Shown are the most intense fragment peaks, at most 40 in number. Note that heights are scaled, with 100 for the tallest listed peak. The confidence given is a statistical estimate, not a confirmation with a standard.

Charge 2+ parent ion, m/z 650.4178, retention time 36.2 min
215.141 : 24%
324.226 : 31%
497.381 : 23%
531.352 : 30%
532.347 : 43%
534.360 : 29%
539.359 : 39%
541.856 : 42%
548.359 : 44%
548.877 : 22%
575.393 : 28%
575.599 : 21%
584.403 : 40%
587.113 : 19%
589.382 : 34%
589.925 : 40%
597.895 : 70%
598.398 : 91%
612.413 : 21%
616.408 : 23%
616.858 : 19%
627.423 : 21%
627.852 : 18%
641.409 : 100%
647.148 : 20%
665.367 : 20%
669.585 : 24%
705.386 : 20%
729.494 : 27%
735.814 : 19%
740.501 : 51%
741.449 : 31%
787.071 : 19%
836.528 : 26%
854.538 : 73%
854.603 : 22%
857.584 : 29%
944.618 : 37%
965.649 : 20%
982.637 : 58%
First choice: ELLSKGLIKLVS (high)
Mods: none; Formula: C60H110N14O17; Mass error: +2.9 ppm; Bonds covered: 8 of 11; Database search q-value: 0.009; From protein: Small ribosomal subunit protein eS25 (Rps25, P62852); Protein positions: 90-101; Taxon: Mus musculus; Precursor neutral mass: 1298.821 Da; Order not shown by the fragments: E1-L3, G6-L7
Annotated peaks: a2 = 215.141, b10-H2O 2+ = 539.359, b10 2+ = 548.359, b11-NH3 2+ = 589.382, b11 2+ = 597.895, b11 2+ M+1 = 598.398, p-H2O 2+ = 641.409, y7 = 729.494, b7 = 741.449, b8-H2O = 836.528, b8 = 854.538, y8 = 857.584, y9 = 944.618, b9 = 982.637

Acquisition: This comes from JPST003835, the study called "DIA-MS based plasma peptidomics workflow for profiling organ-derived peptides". The sample was sourced from Mus musculus. The sample: material: liver; extract: endogenous peptide extract. Peptides analyzed as is, no protease digest. Data acquired on timsTOF HT.